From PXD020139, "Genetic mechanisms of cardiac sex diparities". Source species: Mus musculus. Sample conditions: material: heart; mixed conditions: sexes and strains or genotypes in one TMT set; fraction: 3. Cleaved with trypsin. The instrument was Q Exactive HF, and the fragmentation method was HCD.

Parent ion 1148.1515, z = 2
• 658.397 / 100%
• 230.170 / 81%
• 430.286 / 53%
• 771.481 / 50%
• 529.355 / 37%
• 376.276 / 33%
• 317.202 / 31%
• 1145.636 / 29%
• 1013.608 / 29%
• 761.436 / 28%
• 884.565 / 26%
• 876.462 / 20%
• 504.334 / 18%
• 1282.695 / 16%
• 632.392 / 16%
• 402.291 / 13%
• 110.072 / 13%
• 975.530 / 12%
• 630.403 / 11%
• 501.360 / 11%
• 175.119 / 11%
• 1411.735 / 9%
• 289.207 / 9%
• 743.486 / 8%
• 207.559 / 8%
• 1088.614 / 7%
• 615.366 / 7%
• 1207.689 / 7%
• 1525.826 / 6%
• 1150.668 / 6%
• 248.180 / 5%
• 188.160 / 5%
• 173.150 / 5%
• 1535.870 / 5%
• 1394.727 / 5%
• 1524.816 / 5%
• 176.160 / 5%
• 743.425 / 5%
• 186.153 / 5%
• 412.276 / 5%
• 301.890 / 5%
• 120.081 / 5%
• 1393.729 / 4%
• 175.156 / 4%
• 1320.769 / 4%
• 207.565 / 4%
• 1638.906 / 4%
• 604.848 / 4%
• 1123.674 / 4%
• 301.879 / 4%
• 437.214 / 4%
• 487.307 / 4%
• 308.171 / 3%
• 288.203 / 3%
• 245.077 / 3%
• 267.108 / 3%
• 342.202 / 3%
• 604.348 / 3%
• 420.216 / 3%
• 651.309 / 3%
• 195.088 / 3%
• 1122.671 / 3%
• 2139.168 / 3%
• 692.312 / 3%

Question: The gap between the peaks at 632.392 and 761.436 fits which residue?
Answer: The separation is 129.044, consistent with glutamate (E) at residue mass 129.043.

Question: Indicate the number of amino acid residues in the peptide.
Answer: Number of residues: 16.

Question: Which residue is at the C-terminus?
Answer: That is lysine (K).

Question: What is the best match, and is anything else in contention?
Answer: [TMT6plex]-SLVEIIEHGLVDEQQK[TMT6plex]
Conf.: very strong, 99%
Close rivals: n/a

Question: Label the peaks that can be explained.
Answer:
  110.07 immonium H
  195.09 HG internal
  230.17 whole tag
  245.08 DE internal
  267.11 EH internal
  289.21 a1
  308.17 HGL internal
  317.20 b1
  342.20 LVE internal
  376.28 y1
  402.29 a2
  412.28 b2-H2O
  430.29 b2
  437.21 IEHG internal
  487.31 y2-NH3
  501.36 a3
  504.33 y2
  529.36 b3
  604.35 b9++
  604.85 b9++ M+1
  615.37 y3-NH3
  630.40 a4
  632.39 y3
  658.40 b4
  743.43 y4-H2O
  743.49 a5
  761.44 y4
  771.48 b5
  876.46 y5
  884.57 b6
  975.53 y6
  1013.61 b7
  1088.61 y7
  1122.67 a8
  1123.67 a8 M+1
  1145.64 y8
  1150.67 b8
  1207.69 b9
  1282.70 y9
  1320.77 b10
  1393.73 y10-H2O
  1394.73 y10-H2O M+1
  1411.74 y10
  1524.82 y11
  1525.83 y11 M+1